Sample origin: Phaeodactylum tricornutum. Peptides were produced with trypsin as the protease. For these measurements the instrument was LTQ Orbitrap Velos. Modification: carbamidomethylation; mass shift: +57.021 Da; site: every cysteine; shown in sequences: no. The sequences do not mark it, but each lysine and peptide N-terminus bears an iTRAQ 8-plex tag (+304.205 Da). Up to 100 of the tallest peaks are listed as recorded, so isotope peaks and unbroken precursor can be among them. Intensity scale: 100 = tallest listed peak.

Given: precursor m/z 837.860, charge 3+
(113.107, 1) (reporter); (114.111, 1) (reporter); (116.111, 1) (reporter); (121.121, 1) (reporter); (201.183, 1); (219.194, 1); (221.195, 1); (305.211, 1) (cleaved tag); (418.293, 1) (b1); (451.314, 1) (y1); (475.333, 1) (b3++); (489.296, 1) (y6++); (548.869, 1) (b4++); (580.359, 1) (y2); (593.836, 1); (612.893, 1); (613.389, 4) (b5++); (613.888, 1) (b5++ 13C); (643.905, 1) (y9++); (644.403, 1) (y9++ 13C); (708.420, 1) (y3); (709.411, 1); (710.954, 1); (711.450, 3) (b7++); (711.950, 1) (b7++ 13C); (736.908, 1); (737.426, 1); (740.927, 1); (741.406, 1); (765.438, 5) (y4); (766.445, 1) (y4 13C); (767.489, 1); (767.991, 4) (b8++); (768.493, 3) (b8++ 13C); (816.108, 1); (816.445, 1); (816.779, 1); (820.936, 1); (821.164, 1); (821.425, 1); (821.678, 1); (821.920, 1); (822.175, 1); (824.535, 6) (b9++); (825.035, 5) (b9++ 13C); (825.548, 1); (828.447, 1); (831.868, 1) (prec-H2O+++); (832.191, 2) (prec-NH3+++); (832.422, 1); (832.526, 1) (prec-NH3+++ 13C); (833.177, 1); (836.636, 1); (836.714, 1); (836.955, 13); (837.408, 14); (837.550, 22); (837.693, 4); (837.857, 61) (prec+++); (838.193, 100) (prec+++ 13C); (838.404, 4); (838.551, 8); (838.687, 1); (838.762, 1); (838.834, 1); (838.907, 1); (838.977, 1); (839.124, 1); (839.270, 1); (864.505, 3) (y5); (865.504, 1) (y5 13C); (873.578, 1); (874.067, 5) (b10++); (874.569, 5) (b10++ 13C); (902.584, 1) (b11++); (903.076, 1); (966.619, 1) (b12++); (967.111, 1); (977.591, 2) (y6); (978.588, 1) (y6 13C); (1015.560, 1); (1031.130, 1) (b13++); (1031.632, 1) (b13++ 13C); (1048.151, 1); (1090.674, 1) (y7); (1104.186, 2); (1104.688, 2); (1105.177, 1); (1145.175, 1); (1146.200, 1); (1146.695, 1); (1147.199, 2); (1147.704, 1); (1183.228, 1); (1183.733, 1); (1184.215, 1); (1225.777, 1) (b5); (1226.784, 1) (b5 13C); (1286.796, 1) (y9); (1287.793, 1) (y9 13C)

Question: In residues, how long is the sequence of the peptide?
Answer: The peptide has 14 residues.

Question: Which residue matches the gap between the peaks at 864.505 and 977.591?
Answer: Subtraction gives 113.086, which matches the residue mass of leucine or isoleucine (L/I) (113.084).

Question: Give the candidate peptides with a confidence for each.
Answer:
1) LKVFEPVLIVGQEK: firm

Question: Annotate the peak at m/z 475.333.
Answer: m/z 475.333 is labelled b3++, which refers to the first 3 residues (LKV), charge 2+.

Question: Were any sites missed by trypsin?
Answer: missed=1; after K2.